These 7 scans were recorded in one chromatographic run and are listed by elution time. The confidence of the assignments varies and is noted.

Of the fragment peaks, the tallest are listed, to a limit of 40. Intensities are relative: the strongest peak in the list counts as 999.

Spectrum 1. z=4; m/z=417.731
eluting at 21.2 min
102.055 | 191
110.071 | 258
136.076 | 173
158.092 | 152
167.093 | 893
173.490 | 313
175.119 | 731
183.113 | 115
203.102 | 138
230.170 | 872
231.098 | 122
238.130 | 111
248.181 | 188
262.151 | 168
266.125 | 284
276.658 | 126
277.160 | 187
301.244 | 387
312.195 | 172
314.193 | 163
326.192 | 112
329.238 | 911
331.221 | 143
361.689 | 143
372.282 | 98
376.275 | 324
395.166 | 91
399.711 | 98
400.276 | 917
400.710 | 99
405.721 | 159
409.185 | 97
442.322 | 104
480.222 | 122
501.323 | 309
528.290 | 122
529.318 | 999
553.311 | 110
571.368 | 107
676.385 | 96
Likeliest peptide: [+229.1629]-VAEVTEAH[+57.0215]VDRR
Estimated confidence: likely, 70%
Runners-up: -
Neutral mass: 1666.895 Da
Annotation:
102.055 | 191 (imm. E)
110.071 | 258 (imm. H)
136.076 | 173 (unassigned)
158.092 | 152 (y1-NH3)
167.093 | 893 (unassigned)
173.490 | 313 (unassigned)
175.119 | 731 (y1)
183.113 | 115 (unassigned)
203.102 | 138 (int(TE-CO))
230.170 | 872 (cleaved tag)
231.098 | 122 (int(TE))
238.130 | 111 (int(AH[+57.0215]-CO))
248.181 | 188 (unassigned)
262.151 | 168 (unassigned)
266.125 | 284 (int(AH[+57.0215]))
276.658 | 126 (unassigned)
277.160 | 187 (unassigned)
301.244 | 387 (a1)
312.195 | 172 (unassigned)
314.193 | 163 (y2-NH3)
326.192 | 112 (unassigned)
329.238 | 911 (b1)
331.221 | 143 (y2)
361.689 | 143 (y5-NH3²⁺)
372.282 | 98 (a2)
376.275 | 324 (unassigned)
395.166 | 91 (int(EAH[+57.0215]))
399.711 | 98 (unassigned)
400.276 | 917 (b2)
400.710 | 99 (unassigned)
405.721 | 159 (y6²⁺)
409.185 | 97 (int(H[+57.0215]VD))
442.322 | 104 (unassigned)
480.222 | 122 (int(AH[+57.0215]VD))
501.323 | 309 (a3)
528.290 | 122 (y4-NH3)
529.318 | 999 (b3)
553.311 | 110 (unassigned)
571.368 | 107 (unassigned)
676.385 | 96 (unassigned)

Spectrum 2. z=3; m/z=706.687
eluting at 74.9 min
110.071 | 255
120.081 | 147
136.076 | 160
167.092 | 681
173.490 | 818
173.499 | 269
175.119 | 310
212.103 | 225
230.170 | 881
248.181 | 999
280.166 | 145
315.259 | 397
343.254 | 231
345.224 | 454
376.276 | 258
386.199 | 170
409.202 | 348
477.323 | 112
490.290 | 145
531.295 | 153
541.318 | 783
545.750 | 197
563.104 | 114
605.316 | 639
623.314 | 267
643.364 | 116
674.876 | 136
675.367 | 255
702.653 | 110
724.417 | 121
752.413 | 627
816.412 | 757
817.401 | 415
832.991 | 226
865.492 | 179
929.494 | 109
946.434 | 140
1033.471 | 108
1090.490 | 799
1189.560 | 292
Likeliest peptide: [+229.1629]-IM[+15.9949]DPNIVGSEH[+57.0215]YDVAR
Estimated confidence: likely, 75%
Runners-up: -
Neutral mass: 2117.039 Da
Annotation:
110.071 | 255 (imm. H)
120.081 | 147 (unassigned)
136.076 | 160 (imm. Y)
167.092 | 681 (unassigned)
173.490 | 818 (unassigned)
173.499 | 269 (unassigned)
175.119 | 310 (y1)
212.103 | 225 (int(PN))
230.170 | 881 (cleaved tag)
248.181 | 999 (unassigned)
280.166 | 145 (unassigned)
315.259 | 397 (a1)
343.254 | 231 (b1)
345.224 | 454 (y3)
376.276 | 258 (unassigned)
386.199 | 170 (unassigned)
409.202 | 348 (y6²⁺)
477.323 | 112 (unassigned)
490.290 | 145 (b2)
531.295 | 153 (unassigned)
541.318 | 783 (b3-CH4SO)
545.750 | 197 (y9²⁺)
563.104 | 114 (unassigned)
605.316 | 639 (b3)
623.314 | 267 (y5)
643.364 | 116 (unassigned)
674.876 | 136 (unassigned)
675.367 | 255 (unassigned)
702.653 | 110 (unassigned)
724.417 | 121 (unassigned)
752.413 | 627 (b5-CH4SO)
816.412 | 757 (b5)
817.401 | 415 (y6)
832.991 | 226 (unassigned)
865.492 | 179 (unassigned)
929.494 | 109 (b6)
946.434 | 140 (y7)
1033.471 | 108 (y8)
1090.490 | 799 (y9)
1189.560 | 292 (y10)

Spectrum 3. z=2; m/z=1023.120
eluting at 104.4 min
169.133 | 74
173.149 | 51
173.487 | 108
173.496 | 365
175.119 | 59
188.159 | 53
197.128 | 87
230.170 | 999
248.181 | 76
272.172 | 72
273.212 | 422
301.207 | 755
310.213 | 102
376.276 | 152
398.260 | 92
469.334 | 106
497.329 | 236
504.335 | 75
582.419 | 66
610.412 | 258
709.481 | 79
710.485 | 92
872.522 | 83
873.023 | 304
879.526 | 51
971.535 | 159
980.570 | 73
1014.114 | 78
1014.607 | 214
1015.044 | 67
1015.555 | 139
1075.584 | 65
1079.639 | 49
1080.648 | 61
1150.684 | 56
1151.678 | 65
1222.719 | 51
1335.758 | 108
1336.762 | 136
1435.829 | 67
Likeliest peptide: [+229.1629]-APVLVNAAVTYSK[+229.1629]PR isolated at M+1
Estimated confidence: near certain, 99%
Runners-up: -
Mods: a TMT 6/10/11-plex tag on the N-terminus and a TMT 6/10/11-plex tag on K13 | Molecular formula: C88[13C]8H160N22[15N]2O24 | Calculated monoisotopic mass: 2043.2246 Da | Neutral mass: 2044.225 Da (M+1 peak)
Annotation:
169.133 | 74 (int(PV-CO))
173.149 | 51 (unassigned)
173.487 | 108 (unassigned)
173.496 | 365 (unassigned)
175.119 | 59 (y1)
188.159 | 53 (unassigned)
197.128 | 87 (int(PV))
230.170 | 999 (cleaved tag)
248.181 | 76 (unassigned)
272.172 | 72 (y2)
273.212 | 422 (a1)
301.207 | 755 (b1)
310.213 | 102 (int(PVL))
376.276 | 152 (unassigned)
398.260 | 92 (b2)
469.334 | 106 (a3)
497.329 | 236 (b3)
504.335 | 75 (unassigned)
582.419 | 66 (a4)
610.412 | 258 (b4)
709.481 | 79 (b5)
710.485 | 92 (b5 13C)
872.522 | 83 (y14²⁺)
873.023 | 304 (y14²⁺ 13C)
879.526 | 51 (y5)
971.535 | 159 (unassigned)
980.570 | 73 (y6)
1014.114 | 78 (precursor-NH3²⁺)
1014.607 | 214 (precursor-NH3²⁺ 13C)
1015.044 | 67 (unassigned)
1015.555 | 139 (unassigned)
1075.584 | 65 (unassigned)
1079.639 | 49 (y7)
1080.648 | 61 (y7 13C)
1150.684 | 56 (y8)
1151.678 | 65 (y8 13C)
1222.719 | 51 (unassigned)
1335.758 | 108 (y10)
1336.762 | 136 (y10 13C)
1435.829 | 67 (unassigned)

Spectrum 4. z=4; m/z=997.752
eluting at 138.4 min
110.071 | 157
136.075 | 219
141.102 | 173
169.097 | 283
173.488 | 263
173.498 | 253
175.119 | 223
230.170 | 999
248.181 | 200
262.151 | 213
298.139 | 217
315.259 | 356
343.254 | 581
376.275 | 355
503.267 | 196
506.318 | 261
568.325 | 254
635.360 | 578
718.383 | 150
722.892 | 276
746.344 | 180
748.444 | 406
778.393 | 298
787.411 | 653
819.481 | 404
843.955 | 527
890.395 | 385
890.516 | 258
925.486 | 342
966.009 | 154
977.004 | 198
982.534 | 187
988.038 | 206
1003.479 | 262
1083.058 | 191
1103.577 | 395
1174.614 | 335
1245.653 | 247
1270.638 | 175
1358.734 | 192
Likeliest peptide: [+229.1629]-GPTRPTAPGAPPDEIYLSDSPAEPAPAVLGSPSQGDSR isolated at M+1
Estimated confidence: very likely, 90%
Runners-up: -
Mods: a TMT 6/10/11-plex tag on the N-terminus | Molecular formula: C170[13C]4H273N46[15N]O60 | Calculated monoisotopic mass: 3985.9860 Da | Neutral mass: 3986.979 Da (M+1 peak)
Annotation:
110.071 | 157 (unassigned)
136.075 | 219 (imm. Y)
141.102 | 173 (unassigned)
169.097 | 283 (unassigned)
173.488 | 263 (unassigned)
173.498 | 253 (unassigned)
175.119 | 223 (y1)
230.170 | 999 (cleaved tag)
248.181 | 200 (unassigned)
262.151 | 213 (y2)
298.139 | 217 (int(PAE))
315.259 | 356 (unassigned)
343.254 | 581 (unassigned)
376.275 | 355 (unassigned)
503.267 | 196 (unassigned)
506.318 | 261 (unassigned)
568.325 | 254 (b10²⁺)
635.360 | 578 (unassigned)
718.383 | 150 (unassigned)
722.892 | 276 (b13²⁺)
746.344 | 180 (y7)
748.444 | 406 (unassigned)
778.393 | 298 (unassigned)
787.411 | 653 (b14²⁺)
819.481 | 404 (unassigned)
843.955 | 527 (b15²⁺)
890.395 | 385 (y9)
890.516 | 258 (unassigned)
925.486 | 342 (b16²⁺)
966.009 | 154 (unassigned)
977.004 | 198 (unassigned)
982.534 | 187 (unassigned)
988.038 | 206 (unassigned)
1003.479 | 262 (y10)
1083.058 | 191 (b19²⁺)
1103.577 | 395 (unassigned)
1174.614 | 335 (unassigned)
1245.653 | 247 (unassigned)
1270.638 | 175 (y13)
1358.734 | 192 (unassigned)

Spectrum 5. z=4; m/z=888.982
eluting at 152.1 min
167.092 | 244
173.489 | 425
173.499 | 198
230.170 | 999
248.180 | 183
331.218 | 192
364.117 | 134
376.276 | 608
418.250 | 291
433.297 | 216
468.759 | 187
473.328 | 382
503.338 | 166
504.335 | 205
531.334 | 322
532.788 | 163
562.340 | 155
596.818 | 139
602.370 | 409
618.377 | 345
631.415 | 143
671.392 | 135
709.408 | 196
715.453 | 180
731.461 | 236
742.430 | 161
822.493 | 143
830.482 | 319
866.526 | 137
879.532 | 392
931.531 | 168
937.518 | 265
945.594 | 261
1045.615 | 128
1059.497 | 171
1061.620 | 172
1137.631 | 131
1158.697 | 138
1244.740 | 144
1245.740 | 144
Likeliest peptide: [+229.1629]-ALQEAH[+57.0215]QQALDDLQAEEDK[+229.1629]VNTLTK[+229.1629]
Estimated confidence: toss-up, 40%
Runners-up: -
Neutral mass: 3551.899 Da
Annotation:
167.092 | 244 (unassigned)
173.489 | 425 (unassigned)
173.499 | 198 (unassigned)
230.170 | 999 (cleaved tag)
248.180 | 183 (unassigned)
331.218 | 192 (unassigned)
364.117 | 134 (unassigned)
376.276 | 608 (y1)
418.250 | 291 (unassigned)
433.297 | 216 (unassigned)
468.759 | 187 (b6²⁺)
473.328 | 382 (unassigned)
503.338 | 166 (unassigned)
504.335 | 205 (unassigned)
531.334 | 322 (unassigned)
532.788 | 163 (b7²⁺)
562.340 | 155 (unassigned)
596.818 | 139 (b8²⁺)
602.370 | 409 (unassigned)
618.377 | 345 (unassigned)
631.415 | 143 (y7²⁺)
671.392 | 135 (b4)
709.408 | 196 (unassigned)
715.453 | 180 (unassigned)
731.461 | 236 (unassigned)
742.430 | 161 (b5)
822.493 | 143 (unassigned)
830.482 | 319 (unassigned)
866.526 | 137 (unassigned)
879.532 | 392 (unassigned)
931.531 | 168 (unassigned)
937.518 | 265 (unassigned)
945.594 | 261 (unassigned)
1045.615 | 128 (unassigned)
1059.497 | 171 (unassigned)
1061.620 | 172 (unassigned)
1137.631 | 131 (unassigned)
1158.697 | 138 (unassigned)
1244.740 | 144 (unassigned)
1245.740 | 144 (unassigned)

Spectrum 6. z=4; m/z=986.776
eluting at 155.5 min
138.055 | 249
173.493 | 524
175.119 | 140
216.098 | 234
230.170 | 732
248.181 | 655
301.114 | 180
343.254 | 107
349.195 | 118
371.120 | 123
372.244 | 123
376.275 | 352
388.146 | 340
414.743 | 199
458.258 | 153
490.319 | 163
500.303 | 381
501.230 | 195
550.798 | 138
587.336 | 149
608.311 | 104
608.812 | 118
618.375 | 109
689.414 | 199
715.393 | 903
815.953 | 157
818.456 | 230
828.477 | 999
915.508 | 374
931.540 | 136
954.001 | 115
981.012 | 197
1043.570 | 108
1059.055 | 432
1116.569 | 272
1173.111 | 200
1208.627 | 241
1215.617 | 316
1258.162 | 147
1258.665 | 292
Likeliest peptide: [+229.1629]-GADELSLQIGDTVHILETYEGWYRGYTLRK[+229.1629] isolated at M+2
Estimated confidence: toss-up, 60%
Runners-up: -
Neutral mass: 3943.075 Da (M+2 peak)
Annotation:
138.055 | 249 (unassigned)
173.493 | 524 (unassigned)
175.119 | 140 (unassigned)
216.098 | 234 (unassigned)
230.170 | 732 (cleaved tag)
248.181 | 655 (unassigned)
301.114 | 180 (unassigned)
343.254 | 107 (unassigned)
349.195 | 118 (unassigned)
371.120 | 123 (unassigned)
372.244 | 123 (unassigned)
376.275 | 352 (y1)
388.146 | 340 (unassigned)
414.743 | 199 (unassigned)
458.258 | 153 (unassigned)
490.319 | 163 (unassigned)
500.303 | 381 (unassigned)
501.230 | 195 (unassigned)
550.798 | 138 (unassigned)
587.336 | 149 (unassigned)
608.311 | 104 (unassigned)
608.812 | 118 (unassigned)
618.375 | 109 (unassigned)
689.414 | 199 (unassigned)
715.393 | 903 (b5)
815.953 | 157 (unassigned)
818.456 | 230 (unassigned)
828.477 | 999 (unassigned)
915.508 | 374 (b7)
931.540 | 136 (unassigned)
954.001 | 115 (unassigned)
981.012 | 197 (unassigned)
1043.570 | 108 (b8)
1059.055 | 432 (unassigned)
1116.569 | 272 (unassigned)
1173.111 | 200 (unassigned)
1208.627 | 241 (unassigned)
1215.617 | 316 (unassigned)
1258.162 | 147 (unassigned)
1258.665 | 292 (unassigned)

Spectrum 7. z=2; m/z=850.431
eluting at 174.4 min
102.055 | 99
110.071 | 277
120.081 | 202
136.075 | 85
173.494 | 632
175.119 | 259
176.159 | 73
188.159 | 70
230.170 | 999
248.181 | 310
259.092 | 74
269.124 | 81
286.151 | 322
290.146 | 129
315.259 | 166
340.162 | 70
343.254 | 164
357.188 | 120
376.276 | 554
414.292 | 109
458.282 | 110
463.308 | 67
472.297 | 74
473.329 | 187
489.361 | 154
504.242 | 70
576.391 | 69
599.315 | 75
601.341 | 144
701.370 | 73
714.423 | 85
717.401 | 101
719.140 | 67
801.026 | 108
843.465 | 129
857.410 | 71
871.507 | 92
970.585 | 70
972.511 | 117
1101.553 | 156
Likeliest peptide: [+229.1629]-IEELEEEIEAE[-18.0106]R
Estimated confidence: toss-up, 45%
Runners-up: [+229.1629]-IEELEEELEAE[-18.0106]R, toss-up, 45%
Neutral mass: 1698.847 Da
Annotation, assuming the first:
102.055 | 99 (imm. E)
110.071 | 277 (unassigned)
120.081 | 202 (unassigned)
136.075 | 85 (unassigned)
173.494 | 632 (unassigned)
175.119 | 259 (y1)
176.159 | 73 (unassigned)
188.159 | 70 (unassigned)
230.170 | 999 (cleaved tag)
248.181 | 310 (unassigned)
259.092 | 74 (unassigned)
269.124 | 81 (y2-NH3)
286.151 | 322 (y2)
290.146 | 129 (unassigned)
315.259 | 166 (a1)
340.162 | 70 (y3-NH3)
343.254 | 164 (b1)
357.188 | 120 (y3)
376.276 | 554 (unassigned)
414.292 | 109 (unassigned)
458.282 | 110 (unassigned)
463.308 | 67 (unassigned)
472.297 | 74 (b2)
473.329 | 187 (unassigned)
489.361 | 154 (unassigned)
504.242 | 70 (unassigned)
576.391 | 69 (unassigned)
599.315 | 75 (y5)
601.341 | 144 (b3)
701.370 | 73 (unassigned)
714.423 | 85 (b4)
717.401 | 101 (unassigned)
719.140 | 67 (unassigned)
801.026 | 108 (unassigned)
843.465 | 129 (b5)
857.410 | 71 (unassigned)
871.507 | 92 (unassigned)
970.585 | 70 (unassigned)
972.511 | 117 (b6)
1101.553 | 156 (b7)

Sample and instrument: Sample organism: Sus scrofa domesticus. Experimental condition: strain: Large White; material: myocardial tissue. The sample was digested using trypsin. Tandem mass spectra were obtained on Orbitrap Fusion by means of HCD fragmentation.